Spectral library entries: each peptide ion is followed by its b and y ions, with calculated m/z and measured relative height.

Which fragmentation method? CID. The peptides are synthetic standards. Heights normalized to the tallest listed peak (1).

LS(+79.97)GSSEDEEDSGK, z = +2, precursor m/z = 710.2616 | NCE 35
204.134/0.03 [y2],281.090/0.12 [b2],291.166/0.49 [y3],332.643/0.03 [y6^2]
338.111/0.02 [b3],390.156/0.03 [y7^2],406.193/0.29 [y4],425.143/0.09 [b4]
454.678/0.03 [y8^2],498.194/0.08 [y9^2],535.236/0.44 [y5],541.710/0.07 [y10^2]
570.220/0.16 [y11^2],641.218/0.18 [b6],653.720/0.13 [y12^2],664.278/0.57 [y6]
756.245/0.15 [b7],779.305/1.00 [y7],885.287/0.06 [b8],908.348/0.32 [y8]
995.380/0.58 [y9],1014.330/0.09 [b9],1082.412/0.19 [y10],1129.357/0.34 [b10]
1139.433/0.55 [y11],1216.389/0.05 [b11],1273.410/0.07 [b12],1306.432/0.05 [y12]

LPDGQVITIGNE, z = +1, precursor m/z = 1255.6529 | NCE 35
432.209/0.02 [y4],511.251/0.04 [b5],610.320/0.45 [b6],723.404/0.46 [b7]
745.409/0.04 [y7],824.451/0.28 [b8],873.468/0.03 [y8],930.489/0.06 [y9]
937.535/1.00 [b9],994.557/0.11 [b10],1108.600/0.19 [b11],1142.569/0.12 [y11]

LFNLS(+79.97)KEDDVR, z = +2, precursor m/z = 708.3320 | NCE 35
261.160/0.03 [b2],274.187/1.00 [y2],375.203/0.07 [b3],381.193/0.01 [y6^2]
389.214/0.09 [y3],392.194/0.01 [b6^2],456.715/0.01 [b7^2],464.692/0.05 [y7^2]
488.287/0.07 [b4],504.241/0.07 [y4],521.234/0.04 [y8^2],571.742/0.57 [b9^2]
578.256/0.13 [y9^2],633.284/0.09 [y5],655.285/0.04 [b5],761.379/0.07 [y6]
783.380/0.02 [b6],912.423/0.04 [b7],928.377/0.05 [y7],1027.450/0.09 [b8]
1041.461/0.03 [y8],1142.477/0.52 [b9],1155.504/0.02 [y9],1241.545/0.04 [b10]

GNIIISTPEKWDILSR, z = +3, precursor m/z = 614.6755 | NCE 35
244.663/0.01 [y4^2],262.151/0.06 [y2],285.156/0.15 [b3],375.235/0.14 [y3]
395.216/0.03 [y6^2],398.240/0.17 [b4],459.264/0.04 [y7^2],488.319/0.09 [y4]
511.324/0.11 [b5],523.785/0.05 [y8^2],527.301/0.02 [b10^2],572.311/0.16 [y9^2]
598.356/0.09 [b6],603.346/0.34 [y5],622.835/0.08 [y10^2],666.351/0.37 [y11^2]
677.854/0.27 [b12^2],699.404/0.03 [b7],722.893/0.93 [y12^2],734.396/0.16 [b13^2]
779.435/1.00 [y13^2],789.425/0.05 [y6],790.938/0.07 [b14^2],796.456/0.01 [b8]
834.454/0.10 [b15^2],835.977/0.12 [y14^2],925.499/0.03 [b9],1053.594/0.02 [b10]

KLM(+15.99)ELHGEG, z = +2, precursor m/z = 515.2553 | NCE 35
242.186/0.02 [b2],262.103/0.06 [y3],384.707/0.22 [b6^2],389.222/0.03 [b3]
399.162/0.20 [y4],413.218/0.22 [b7^2],451.208/0.03 [y8^2],477.739/1.00 [b8^2]
631.348/0.14 [b5],641.289/0.05 [y6],768.407/0.29 [b6],788.324/0.11 [y7]
825.429/0.04 [b7],901.408/0.15 [y8]

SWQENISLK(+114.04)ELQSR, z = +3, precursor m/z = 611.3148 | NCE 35
262.151/0.02 [y2],274.119/0.16 [b2],390.210/0.06 [y3],402.177/0.02 [b3]
437.741/0.11 [y6^2],494.283/0.08 [y7^2],503.294/0.06 [y4],531.220/0.01 [b4]
537.799/0.16 [y8^2],594.341/0.04 [y9^2],600.804/0.01 [b9^2],632.336/0.09 [y5]
645.263/0.01 [b5],651.362/0.08 [y10^2],665.325/0.02 [b10^2],715.884/0.21 [y11^2]
721.867/0.02 [b11^2],758.347/0.04 [b6],779.913/1.00 [y12^2],845.379/0.01 [b7]
874.474/0.03 [y6],958.463/0.01 [b8],1074.590/0.02 [y8]